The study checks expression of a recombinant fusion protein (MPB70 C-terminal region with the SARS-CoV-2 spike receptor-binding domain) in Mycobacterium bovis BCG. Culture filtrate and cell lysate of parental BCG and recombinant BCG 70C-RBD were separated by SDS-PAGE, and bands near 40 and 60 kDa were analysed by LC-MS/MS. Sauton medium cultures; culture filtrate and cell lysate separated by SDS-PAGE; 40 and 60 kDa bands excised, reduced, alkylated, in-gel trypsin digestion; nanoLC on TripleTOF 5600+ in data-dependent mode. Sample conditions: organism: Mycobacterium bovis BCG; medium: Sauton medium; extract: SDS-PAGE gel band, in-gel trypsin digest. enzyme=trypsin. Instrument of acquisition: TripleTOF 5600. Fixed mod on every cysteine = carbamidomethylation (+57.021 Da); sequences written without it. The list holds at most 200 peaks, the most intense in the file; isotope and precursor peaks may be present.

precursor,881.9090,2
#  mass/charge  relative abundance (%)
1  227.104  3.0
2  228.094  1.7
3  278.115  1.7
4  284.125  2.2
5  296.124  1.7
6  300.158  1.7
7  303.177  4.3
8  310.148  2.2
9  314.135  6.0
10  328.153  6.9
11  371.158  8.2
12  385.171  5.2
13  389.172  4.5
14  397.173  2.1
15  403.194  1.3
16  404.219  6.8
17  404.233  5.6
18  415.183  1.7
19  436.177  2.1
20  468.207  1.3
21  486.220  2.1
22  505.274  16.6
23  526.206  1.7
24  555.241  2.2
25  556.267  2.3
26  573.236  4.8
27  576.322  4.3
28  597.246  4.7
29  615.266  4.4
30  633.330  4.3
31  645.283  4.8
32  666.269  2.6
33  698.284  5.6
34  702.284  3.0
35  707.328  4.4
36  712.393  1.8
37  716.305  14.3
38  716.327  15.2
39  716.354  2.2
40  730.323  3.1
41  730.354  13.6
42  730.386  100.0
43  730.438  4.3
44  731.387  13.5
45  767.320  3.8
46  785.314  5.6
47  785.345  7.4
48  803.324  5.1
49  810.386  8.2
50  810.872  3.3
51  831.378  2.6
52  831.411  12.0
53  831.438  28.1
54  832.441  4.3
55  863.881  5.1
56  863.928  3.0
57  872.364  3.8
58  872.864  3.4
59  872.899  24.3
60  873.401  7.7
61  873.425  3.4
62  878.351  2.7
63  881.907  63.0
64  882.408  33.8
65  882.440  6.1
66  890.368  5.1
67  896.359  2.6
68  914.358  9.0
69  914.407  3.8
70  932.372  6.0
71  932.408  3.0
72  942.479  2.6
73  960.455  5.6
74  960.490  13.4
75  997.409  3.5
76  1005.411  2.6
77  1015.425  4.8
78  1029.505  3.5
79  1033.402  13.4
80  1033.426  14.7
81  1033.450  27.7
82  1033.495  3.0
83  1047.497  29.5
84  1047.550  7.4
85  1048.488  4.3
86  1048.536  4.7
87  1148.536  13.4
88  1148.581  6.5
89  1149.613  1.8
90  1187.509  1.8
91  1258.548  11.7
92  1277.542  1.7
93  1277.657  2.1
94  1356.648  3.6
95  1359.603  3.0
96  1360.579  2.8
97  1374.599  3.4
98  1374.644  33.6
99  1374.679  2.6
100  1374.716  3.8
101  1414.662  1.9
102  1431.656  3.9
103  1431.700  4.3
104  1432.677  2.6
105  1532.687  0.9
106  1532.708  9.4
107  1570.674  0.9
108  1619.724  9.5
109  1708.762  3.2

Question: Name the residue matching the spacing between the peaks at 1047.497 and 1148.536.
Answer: Spacing 101.039 -> threonine (T), residue mass 101.048.

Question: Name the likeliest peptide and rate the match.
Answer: [Acetyl]-TSTGPETSETPGATTQR - 99%

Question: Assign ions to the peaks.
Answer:
227.104	int(PE)
284.125	int(GPE)
303.177	y2
314.135	b3-H2O
328.153	int(PET)
371.158	b4-H2O
385.171	int(TGPE)
389.172	b4
404.219	y3
415.183	int(PETS)
468.207	b5-H2O
486.220	b5
505.274	y4
556.267	int(PGATTQ)
576.322	y5
597.246	b6-H2O
615.266	b6
633.330	y6
698.284	b7-H2O
707.328	y14-H2O++
712.393	y7-H2O
716.305	b7
716.327	y14++
730.386	y7
731.387	y7 M+1
785.345	b8-H2O
803.324	b8
810.386	y16++
831.438	y8
832.441	y8 M+1
872.899	precursor-H2O++
873.401	precursor-H2O++ M+1
873.425	precursor-NH3++
881.907	precursor++
882.408	precursor++ M+1
914.358	b9-H2O
932.372	b9
942.479	y9-H2O
960.490	y9
1015.425	b10-H2O
1029.505	y10-H2O
1033.426	b10
1047.497	y10
1048.488	y10 M+1
1148.536	y11
1187.509	b12
1258.548	b13
1356.648	y13-H2O
1359.603	b14
1374.644	y13
1414.662	y14-NH3
1431.656	y14
1432.677	y14 M+1
1532.708	y15
1570.674	b16-H2O
1619.724	y16

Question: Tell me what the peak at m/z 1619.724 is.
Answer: m/z 1619.724, ion y16, the last 16 residues (STGPETSETPGATTQR), charge 1+.